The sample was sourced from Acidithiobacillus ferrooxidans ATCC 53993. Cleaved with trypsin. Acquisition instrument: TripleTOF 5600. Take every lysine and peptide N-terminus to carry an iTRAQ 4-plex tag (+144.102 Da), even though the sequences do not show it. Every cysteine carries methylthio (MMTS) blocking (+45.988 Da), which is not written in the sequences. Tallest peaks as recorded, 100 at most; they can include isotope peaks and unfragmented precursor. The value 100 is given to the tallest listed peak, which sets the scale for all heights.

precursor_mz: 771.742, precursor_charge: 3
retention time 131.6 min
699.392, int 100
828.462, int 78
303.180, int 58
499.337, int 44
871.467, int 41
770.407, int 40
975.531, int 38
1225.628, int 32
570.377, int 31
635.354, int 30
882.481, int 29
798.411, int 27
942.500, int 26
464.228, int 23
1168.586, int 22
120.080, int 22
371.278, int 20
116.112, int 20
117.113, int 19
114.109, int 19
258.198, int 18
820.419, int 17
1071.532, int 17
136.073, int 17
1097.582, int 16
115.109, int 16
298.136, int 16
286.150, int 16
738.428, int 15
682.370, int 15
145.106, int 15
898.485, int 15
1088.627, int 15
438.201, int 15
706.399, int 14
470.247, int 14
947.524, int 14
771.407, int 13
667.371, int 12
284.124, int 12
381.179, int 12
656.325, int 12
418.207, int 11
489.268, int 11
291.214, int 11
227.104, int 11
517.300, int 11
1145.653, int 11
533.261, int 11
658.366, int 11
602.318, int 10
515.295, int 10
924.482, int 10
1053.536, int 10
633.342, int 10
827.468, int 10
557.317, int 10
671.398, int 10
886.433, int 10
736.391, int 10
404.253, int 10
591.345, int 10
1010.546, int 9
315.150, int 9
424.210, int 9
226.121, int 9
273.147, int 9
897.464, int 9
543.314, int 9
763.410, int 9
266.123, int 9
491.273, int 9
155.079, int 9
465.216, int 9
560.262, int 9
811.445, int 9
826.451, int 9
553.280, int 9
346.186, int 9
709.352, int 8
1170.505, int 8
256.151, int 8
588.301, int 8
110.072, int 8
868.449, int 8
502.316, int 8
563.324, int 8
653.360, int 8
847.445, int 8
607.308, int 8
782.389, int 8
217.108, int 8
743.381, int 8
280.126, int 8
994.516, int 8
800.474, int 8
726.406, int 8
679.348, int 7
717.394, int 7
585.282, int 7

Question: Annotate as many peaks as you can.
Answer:
| m/z | ion |
|---|---|
| 303.180 | y2 |
| 418.207 | y3 |
| 602.318 | y5 |
| 699.392 | y6 |
| 871.467 | y8 |
| 942.500 | y9 |
| 1071.532 | y10 |
| 1168.586 | y11 |
| 1225.628 | y12 |
| 743.381 | y14++ |
| 258.198 | b1 |
| 371.278 | b2 |
| 499.337 | b3 |
| 570.377 | b4 |
| 828.462 | b6 |
| 975.531 | b7 |
| 1088.627 | b8 |
| 1145.653 | b9 |
| 286.150 | y2-NH3 |
| 924.482 | y9-H2O |
| 1053.536 | y10-H2O |
| 811.445 | b6-NH3 |
| 227.104 | PE internal |
| 284.124 | GPE internal |
| 120.080 | imm. F |
| 114.109 | reporter |
| 115.109 | reporter |
| 116.112 | reporter |
| 117.113 | reporter |

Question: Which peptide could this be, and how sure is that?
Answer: LLQAEEFIGPEATAPLADQR [very high, 99%]

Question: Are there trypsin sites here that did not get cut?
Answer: Missed sites: 0.

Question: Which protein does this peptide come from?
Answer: DNA recombination protein RmuC (DN052_12500, A0A2W1K0X0), residues 493 to 512.

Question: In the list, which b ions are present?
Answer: b1, b2, b3, b4, b6, b7, b8 and b9.

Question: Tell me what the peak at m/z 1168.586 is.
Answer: Ion y11 is the peak at m/z 1168.586: the last 11 residues (PEATAPLADQR), charge 1+.